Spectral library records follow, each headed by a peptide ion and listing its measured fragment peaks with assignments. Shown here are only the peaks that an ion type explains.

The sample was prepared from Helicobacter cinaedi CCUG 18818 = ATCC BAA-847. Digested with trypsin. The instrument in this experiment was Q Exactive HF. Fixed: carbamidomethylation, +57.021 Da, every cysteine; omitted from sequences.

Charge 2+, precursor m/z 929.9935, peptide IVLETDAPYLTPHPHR
175.1200 14 y1
185.1656 26 a2
213.1595 45 b2
215.1396 10 int LT
243.1350 24 int LE
326.2450 10 b3
409.2329 29 y3
443.2509 16 int VLET
643.3428 44 y5
744.3926 19 y6
823.9232 10 y14++
1117.5885 100 y9
1188.6322 28 y10
1303.6554 21 y11
1404.7083 23 y12
Estimated confidence: almost certain, 99%

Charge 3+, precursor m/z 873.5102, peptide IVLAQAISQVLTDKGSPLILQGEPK
101.0712 8 imm Q
129.1022 15 y1-H2O
147.1126 7 y1
157.1336 10 int LA-CO
185.1284 12 int LA
185.1648 100 a2
200.1028 17 int AQ
201.1242 5 int IS
211.1442 5 int PL
213.1595 96 b2
216.0984 9 int SQ
226.1561 8 y2-H2O
227.1756 5 int LI
228.1339 7 int QV
244.1653 50 y2
271.1398 16 y5-NH3++
284.1979 9 int VLA
313.1881 26 int LAQ
315.1648 9 int SQV
326.2444 26 b3
329.1835 5 int ISQ
355.1966 5 y3-H2O
384.2236 15 y7-NH3++
397.2794 11 b4
428.2525 6 int ISQV
430.2291 15 y4
541.2578 6 y5-NH3
558.2839 11 y5
596.3812 6 b6
671.3737 27 y6
709.4611 5 b7
784.4525 11 y7
798.4407 5 y15++
847.9831 8 y16++
955.5303 28 y18++
994.6001 30 y9
1012.0712 16 y19++
1047.6017 28 y20++
1081.6122 6 y10
1103.0990 11 y21-NH3++
1111.6182 15 y21++
1138.6376 30 y11
1147.1495 26 y22++
1203.6809 24 y23++
1266.7413 19 y12
1352.7772 6 b13
1381.7631 11 y13
1482.8156 24 y14
1595.9137 18 y15
1694.9503 6 y16
Estimated confidence: almost certain, 99%

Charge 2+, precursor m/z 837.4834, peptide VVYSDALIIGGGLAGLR
136.0756 22 imm Y
158.0924 2 y1-NH3
171.1123 1 int IG
171.1490 25 a2
175.1190 11 y1
185.1285 2 int AL
199.1440 21 b2
223.1076 2 int YS-CO
227.1753 2 int LI
235.1436 3 int VY-CO
251.1021 5 int YS
263.1380 2 int VY
274.1028 9 int SDA
284.1960 3 int IIG
298.2120 3 int ALI
300.1550 5 int DAL
328.1971 4 y3-NH3
345.2240 7 y3
348.1190 5 int YSD-H2O
362.2069 4 b3
366.1293 11 int YSD
387.1870 9 int SDAL
397.2805 2 int LIIG
399.2324 4 y4-NH3
413.2387 2 int DALI
416.2603 5 y4
437.1656 10 int YSDA
465.1986 3 int VYSD
529.3451 3 y5
546.2584 2 b5-H2O
564.2690 3 b5
586.3696 6 y6
607.3069 3 a6
617.2924 3 b6-H2O
626.3644 1 y7-NH3
635.3043 10 b6
643.3886 20 y7
683.3843 4 y8-NH3
700.4098 83 y8
720.3909 2 a7
730.3815 2 b7-H2O
748.3859 9 b7
796.4706 3 y9-NH3
813.4936 100 y9
861.4689 2 b8
926.5774 69 y10
1039.6625 32 y11
1110.6985 21 y12
1225.7281 12 y13
1312.7588 16 y14
1475.8223 13 y15
Estimated confidence: almost certain, 99%

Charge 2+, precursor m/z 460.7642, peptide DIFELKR
102.0552 2 imm E
120.0811 44 imm F
158.0927 2 y1-NH3
175.1192 28 y1
201.1235 100 a2
229.1180 12 b2
242.1861 5 int LK
249.1237 7 int FE-CO
264.1686 3 y4-H2O++
277.1187 9 int FE
286.1879 3 y2-NH3
303.2131 6 y2
346.7086 19 y5++
376.1874 1 b3
399.2729 2 y3-NH3
403.2463 2 y6++
416.2982 27 y3
527.3273 4 y4-H2O
545.3411 33 y4
675.3838 5 y5-NH3
692.4099 94 y5
Estimated confidence: almost certain, 99%